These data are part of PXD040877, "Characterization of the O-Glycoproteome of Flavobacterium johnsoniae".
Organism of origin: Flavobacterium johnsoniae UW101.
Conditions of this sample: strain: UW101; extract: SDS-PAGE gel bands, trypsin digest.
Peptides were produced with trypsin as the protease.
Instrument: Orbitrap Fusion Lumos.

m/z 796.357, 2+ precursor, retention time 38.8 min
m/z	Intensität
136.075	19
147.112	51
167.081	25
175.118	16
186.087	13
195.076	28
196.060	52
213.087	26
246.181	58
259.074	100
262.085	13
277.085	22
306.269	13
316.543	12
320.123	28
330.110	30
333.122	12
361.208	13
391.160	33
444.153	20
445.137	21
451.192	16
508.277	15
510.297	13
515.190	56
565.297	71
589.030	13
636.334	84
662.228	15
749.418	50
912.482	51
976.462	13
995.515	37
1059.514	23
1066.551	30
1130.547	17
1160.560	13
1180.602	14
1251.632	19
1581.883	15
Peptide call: EM(ox)ANAM(ox)YLAGFDVK (prob. 99%)
PTMs: oxidation on M2 and oxidation on M6
Elemental formula: C69H106N16O23S2
Monoisotopic mass: 1590.7058 Da
Share of listed intensity explained: 79%
Backbone bonds with an ion: 11 of 13
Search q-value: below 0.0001
Protein: Phosphoribosylformylglycinamidine synthase (purL, A5FAQ1)
Taxon: Flavobacterium johnsoniae
Order taken from the database: E1-M2, A3-N4
Marked peaks: 259.074 -> b2-H2O, 636.334 -> y6, 565.297 -> y5, 246.181 -> y2, 515.190 -> b5-H2O, 147.112 -> y1, 912.482 -> y8, 749.418 -> y7, 995.515 -> y9-CH4SO, 391.160 -> internal AGFD, 330.110 -> b3-H2O, 1066.551 -> y10-CH4SO, 320.123 -> a3, 213.087 -> b2-CH4SO, 1059.514 -> y9, 277.085 -> b2, 445.137 -> b4-NH3, 444.153 -> b4-H2O, 136.075 -> Y immonium, 1251.632 -> y12-CH4SO, 1130.547 -> y10, 508.277 -> y4, 662.228 -> b6-H2O, 1180.602 -> y11-CH4SO, 361.208 -> y3, 186.087 -> internal AN, 333.122 -> internal M(ox)AN